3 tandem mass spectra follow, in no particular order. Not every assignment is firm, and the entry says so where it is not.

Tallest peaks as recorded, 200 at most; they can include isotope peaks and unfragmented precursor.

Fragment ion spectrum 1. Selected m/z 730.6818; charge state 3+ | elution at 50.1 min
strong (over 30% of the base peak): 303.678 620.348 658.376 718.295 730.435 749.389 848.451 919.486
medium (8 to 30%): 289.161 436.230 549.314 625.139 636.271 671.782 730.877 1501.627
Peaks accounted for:
y2: 289.161
y3: 436.230
y4: 549.314
y5: 620.348
y6: 749.389
y7: 848.451
y8: 919.486
b6: 718.295
b11^2: 636.271
b12^2: 671.782
Matches:
1. M(+15.99)MRPGEPPTEEAVEALFNR, possible, 50%
2. MM(+15.99)RPGEPPTEEAVEALFNR, possible, 40%

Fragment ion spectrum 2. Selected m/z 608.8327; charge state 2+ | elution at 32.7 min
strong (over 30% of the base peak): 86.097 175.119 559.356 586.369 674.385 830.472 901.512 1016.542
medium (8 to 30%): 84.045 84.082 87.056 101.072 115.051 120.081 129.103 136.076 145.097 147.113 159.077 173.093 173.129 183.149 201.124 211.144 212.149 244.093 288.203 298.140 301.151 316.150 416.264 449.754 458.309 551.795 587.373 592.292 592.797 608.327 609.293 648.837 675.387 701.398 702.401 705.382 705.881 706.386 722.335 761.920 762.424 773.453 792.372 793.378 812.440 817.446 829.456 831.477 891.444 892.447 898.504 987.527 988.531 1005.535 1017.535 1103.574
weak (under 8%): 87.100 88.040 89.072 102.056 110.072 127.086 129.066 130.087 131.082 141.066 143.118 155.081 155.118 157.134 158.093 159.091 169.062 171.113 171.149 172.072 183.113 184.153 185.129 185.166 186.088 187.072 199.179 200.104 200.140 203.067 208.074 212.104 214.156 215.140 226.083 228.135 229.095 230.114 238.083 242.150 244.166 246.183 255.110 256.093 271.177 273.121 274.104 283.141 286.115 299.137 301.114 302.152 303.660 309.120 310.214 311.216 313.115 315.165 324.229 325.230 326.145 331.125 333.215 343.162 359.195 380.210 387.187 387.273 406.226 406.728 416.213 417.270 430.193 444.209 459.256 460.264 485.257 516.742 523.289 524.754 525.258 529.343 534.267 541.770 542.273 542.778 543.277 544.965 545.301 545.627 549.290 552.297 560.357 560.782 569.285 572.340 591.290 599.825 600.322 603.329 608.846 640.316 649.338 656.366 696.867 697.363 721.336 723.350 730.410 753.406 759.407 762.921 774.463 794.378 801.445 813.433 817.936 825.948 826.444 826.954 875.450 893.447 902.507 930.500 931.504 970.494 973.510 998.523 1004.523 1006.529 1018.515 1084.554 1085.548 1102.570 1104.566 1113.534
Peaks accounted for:
y1: 175.119
y2: 288.203
y3: 387.273
y4: 458.309
y5: 559.356
y6: 674.385
y7: 773.453
y8: 830.472
y9: 901.512
y10: 1016.542
y11: 1103.574
b2: 201.124
b3: 316.150
b4: 387.187
b5: 444.209
y1-NH3: 158.093
y2-NH3: 271.177
y10-H2O: 998.523
b2-H2O: 183.113
b3-H2O: 298.140
a2: 173.129
a4: 359.195
a5: 416.213
precursor-H2O^2: 599.825
int AG-CO: 101.072
int AG: 129.066
int AV-CO: 143.118
int DA-CO: 159.077
int AV: 171.113
int DA: 187.072
int SD: 203.067
int AGV: 228.135
int DAG: 244.093
int SDA-H2O: 256.093
int SDA: 274.104
int SDAG: 331.125
int DAGV: 343.162
Imm-L/I: 86.097
Imm-D: 88.040
Imm-L/I+i: 87.100
y5+i: 560.357
precursor-H2O^2+i: 600.322
y6+i: 675.387
y7+i: 774.463
y8+i: 831.477
y9+i: 902.507
Matches:
1. LSDAGVDTAVIR, confident, 99%
Further peaks fit a co-eluting peptide: ATFPAGTLSGAPK (2+, m/z 609.33): y1 147.113, b2 173.093, y2 244.166, y5 459.256, y6 572.340, y8 730.410, b8 759.407, y9 801.445, y10 898.504

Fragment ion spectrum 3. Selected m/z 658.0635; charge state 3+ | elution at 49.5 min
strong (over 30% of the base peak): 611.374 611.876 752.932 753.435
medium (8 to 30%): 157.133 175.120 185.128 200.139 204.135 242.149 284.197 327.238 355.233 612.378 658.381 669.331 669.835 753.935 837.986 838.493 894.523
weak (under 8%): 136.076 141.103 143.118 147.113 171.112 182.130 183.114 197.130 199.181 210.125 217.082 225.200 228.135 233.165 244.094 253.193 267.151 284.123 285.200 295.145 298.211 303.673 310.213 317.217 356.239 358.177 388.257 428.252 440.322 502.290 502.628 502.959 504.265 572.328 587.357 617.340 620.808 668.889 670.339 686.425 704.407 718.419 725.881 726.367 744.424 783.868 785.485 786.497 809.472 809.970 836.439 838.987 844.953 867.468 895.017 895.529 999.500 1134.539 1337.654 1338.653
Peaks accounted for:
y1: 175.120
y5: 572.328
y12^2: 611.374
y13^2: 668.889
y14^2: 704.407
y15^2: 752.932
y16^2: 809.472
y17^2: 837.986
y18^2: 894.523
b2: 185.128
b3: 298.211
b4: 355.233
y8-NH3: 838.493
y15-NH3^2: 744.424
a2: 157.133
a4: 327.238
int LG-CO: 143.118
int LG: 171.112
int PV: 197.130
int ALG: 242.149
int ADG: 244.094
int PAD: 284.123
int LGL: 284.197
int PVI: 310.213
int LGL+i: 285.200
b4+i: 356.239
y12^2+i: 611.876
y12^2+2i: 612.378
y15^2+i: 753.435
y15^2+2i: 753.935
y16^2+i: 809.970
y18^2+i: 895.017
Matches:
1. IALGLPADGPVIAVLPGSRR, probable, 90%

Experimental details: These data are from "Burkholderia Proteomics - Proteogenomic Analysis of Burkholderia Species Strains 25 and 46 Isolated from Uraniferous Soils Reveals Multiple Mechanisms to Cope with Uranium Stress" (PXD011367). The sample was obtained from Burkholderia sp. H5.7(2011). Recorded for this sample: strain: SRS-46; genome: SAMN08567954; material: cells; treatment: uranyl nitrate; dose: 1000 µM uranium; time: 1 day; medium: 4 M medium with 0.04% yeast extract. The digestion used trypsin. Recorded on Q Exactive.